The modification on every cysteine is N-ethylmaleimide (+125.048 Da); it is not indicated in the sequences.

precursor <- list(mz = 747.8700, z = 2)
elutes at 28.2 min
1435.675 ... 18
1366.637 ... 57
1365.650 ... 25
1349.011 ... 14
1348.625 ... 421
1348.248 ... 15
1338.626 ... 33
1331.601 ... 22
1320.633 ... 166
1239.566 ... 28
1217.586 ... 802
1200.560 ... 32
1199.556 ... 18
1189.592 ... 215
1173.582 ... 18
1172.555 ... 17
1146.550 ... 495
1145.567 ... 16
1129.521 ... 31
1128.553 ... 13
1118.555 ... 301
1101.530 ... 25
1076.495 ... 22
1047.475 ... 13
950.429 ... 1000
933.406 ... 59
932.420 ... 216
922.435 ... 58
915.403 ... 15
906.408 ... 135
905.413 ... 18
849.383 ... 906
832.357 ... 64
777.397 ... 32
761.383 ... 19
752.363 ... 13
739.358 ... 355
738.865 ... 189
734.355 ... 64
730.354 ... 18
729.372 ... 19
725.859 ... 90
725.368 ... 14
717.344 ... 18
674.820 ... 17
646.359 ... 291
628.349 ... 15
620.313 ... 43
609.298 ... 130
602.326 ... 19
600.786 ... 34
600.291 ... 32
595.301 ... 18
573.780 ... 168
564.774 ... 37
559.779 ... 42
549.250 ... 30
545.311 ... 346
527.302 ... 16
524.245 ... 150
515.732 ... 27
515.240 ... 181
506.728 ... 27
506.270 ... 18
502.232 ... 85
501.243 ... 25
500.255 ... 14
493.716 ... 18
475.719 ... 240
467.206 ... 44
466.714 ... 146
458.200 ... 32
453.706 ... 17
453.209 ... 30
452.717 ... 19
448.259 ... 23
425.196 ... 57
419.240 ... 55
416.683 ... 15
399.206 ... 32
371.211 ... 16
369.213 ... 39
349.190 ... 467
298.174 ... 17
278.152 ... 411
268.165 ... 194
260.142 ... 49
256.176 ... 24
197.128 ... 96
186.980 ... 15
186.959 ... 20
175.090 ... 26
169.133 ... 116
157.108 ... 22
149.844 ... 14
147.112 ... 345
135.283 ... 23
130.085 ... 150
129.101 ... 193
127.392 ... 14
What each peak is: {"129.101": "y1-H2O+", "130.085": "y1-NH3+", "147.112": "y1+", "169.133": "internal PV-CO", "197.128": "internal PV", "256.176": "b2+", "260.142": "y2-H2O+", "268.165": "internal PVA", "278.152": "y2+", "298.174": "internal TPV", "349.190": "y3+", "369.213": "internal TPVA", "399.206": "internal PVAM", "416.683": "b7-NH3++", "419.240": "b3+", "425.196": "b7++", "448.259": "y4+", "466.714": "b8-H2O++", "467.206": "b8-NH3++", "475.719": "b8++", "506.270": "b4+", "515.240": "b9-H2O++", "515.732": "b9-NH3++", "524.245": "b9++", "545.311": "y5+", "564.774": "b10-H2O++", "573.780": "b10++", "600.291": "b11-H2O++", "600.786": "b11-NH3++", "609.298": "b11++", "620.313": "b5+", "628.349": "y6-H2O+", "646.359": "y6+", "674.820": "b12++", "734.355": "b6+", "738.865": "precursor-H2O++", "739.358": "precursor-NH3++", "761.383": "y7+", "832.357": "b7-NH3+", "849.383": "b7+", "922.435": "a8+", "932.420": "b8-H2O+", "933.406": "b8-NH3+", "950.429": "b8+", "1047.475": "b9+", "1076.495": "y10+", "1118.555": "a10+", "1129.521": "b10-NH3+", "1146.550": "b10+", "1189.592": "a11+", "1200.560": "b11-NH3+", "1217.586": "b11+", "1239.566": "y11+", "1320.633": "y12-H2O+", "1331.601": "b12-NH3+", "1338.626": "y12+", "1348.625": "b12+"}
Best candidate: RVYSNNDTPVAMK 99%
Elemental formula: C63H103N19O21S | Calculated mass: 1493.7297 Da | Error: -2.8 ppm | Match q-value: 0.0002 | Source protein: Elongation factor 1-gamma 1 (FGENESH: predicted gene_11.40, A0A0K3CL51) | Stretches of unproven order: none

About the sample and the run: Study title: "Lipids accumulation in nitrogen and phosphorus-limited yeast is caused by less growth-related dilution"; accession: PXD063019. Species in the dataset: Yarrowia lipolytica and Rhodotorula toruloides. Conditions of this sample: strain: IFO0880; material: cells; method: label-free data-dependent acquisition, Orbitrap Fusion Lumos. Digestion of the proteins employed trypsin. Frag. method: HCD.